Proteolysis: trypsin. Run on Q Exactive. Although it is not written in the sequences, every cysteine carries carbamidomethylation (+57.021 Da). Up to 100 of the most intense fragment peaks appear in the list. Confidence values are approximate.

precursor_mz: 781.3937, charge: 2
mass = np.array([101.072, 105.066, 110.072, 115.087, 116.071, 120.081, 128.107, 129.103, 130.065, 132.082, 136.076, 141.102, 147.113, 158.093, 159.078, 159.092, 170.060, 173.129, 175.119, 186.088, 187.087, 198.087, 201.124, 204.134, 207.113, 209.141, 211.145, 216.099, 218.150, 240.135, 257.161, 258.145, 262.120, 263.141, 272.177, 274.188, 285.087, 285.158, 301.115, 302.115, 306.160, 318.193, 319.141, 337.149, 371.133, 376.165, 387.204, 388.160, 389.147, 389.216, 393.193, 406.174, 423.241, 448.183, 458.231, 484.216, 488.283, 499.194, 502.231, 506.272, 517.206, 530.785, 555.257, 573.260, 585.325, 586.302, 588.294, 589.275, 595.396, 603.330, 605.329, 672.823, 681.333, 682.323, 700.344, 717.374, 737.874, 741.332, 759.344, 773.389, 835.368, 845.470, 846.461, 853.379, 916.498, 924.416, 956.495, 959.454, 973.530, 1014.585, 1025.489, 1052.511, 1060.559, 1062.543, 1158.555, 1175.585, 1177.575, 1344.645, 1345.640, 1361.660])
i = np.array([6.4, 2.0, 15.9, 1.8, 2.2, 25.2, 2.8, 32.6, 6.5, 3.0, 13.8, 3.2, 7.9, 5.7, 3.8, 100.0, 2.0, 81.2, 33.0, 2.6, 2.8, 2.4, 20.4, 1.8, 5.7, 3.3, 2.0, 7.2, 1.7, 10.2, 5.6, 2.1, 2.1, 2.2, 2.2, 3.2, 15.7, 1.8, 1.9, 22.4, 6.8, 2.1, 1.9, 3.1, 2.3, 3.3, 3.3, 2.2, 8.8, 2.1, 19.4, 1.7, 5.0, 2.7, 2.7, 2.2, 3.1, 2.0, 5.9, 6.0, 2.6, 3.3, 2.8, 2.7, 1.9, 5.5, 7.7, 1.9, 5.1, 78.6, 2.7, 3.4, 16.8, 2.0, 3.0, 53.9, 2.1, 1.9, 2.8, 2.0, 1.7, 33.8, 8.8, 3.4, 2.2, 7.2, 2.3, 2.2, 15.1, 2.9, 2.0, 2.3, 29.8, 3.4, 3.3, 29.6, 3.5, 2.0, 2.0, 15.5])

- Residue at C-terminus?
  Arginine (R).

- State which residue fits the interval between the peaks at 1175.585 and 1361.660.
  A difference of 186.075 is observed; it matches tryptophan (W), residue mass 186.079.

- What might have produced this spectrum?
    SIWDSQKNPISMR	0.99

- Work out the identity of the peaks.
  159.092 is imm. W; 173.129 is a2; 603.330 is y5; 717.374 is y6; 845.470 is y7; 175.119 is y1; 1060.559 is y9; 1175.585 is y10; 302.115 is int(WD); 201.124 is b2; 393.193 is y3; 681.333 is y11^2; 1361.660 is y11; 973.530 is y8; 389.147 is int(WDS); 588.294 is y10^2; 216.099 is int(SQ); 306.160 is y2; 101.072 is imm. Q; 506.272 is y4; 502.231 is b4; 158.093 is y1-17; 257.161 is int(QK); 586.302 is y5-17; 423.241 is y7^2; 672.823 is y11-17^2; 1158.555 is y10-17; 387.204 is b3; 376.165 is y3-17; 530.785 is y9^2; 700.344 is y6-17; 517.206 is int(WDSQ); 198.087 is int(SQ-18); 956.495 is y8-17; 371.133 is int(WDS-18); 959.454 is b8; 484.216 is b4-18; 737.874 is y12^2; 1345.640 is y11-17 iso1; 211.145 is int(PI); 1344.645 is y11-17; 585.325 is y5-18

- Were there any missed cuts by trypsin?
  1, on the C-terminal side of K7.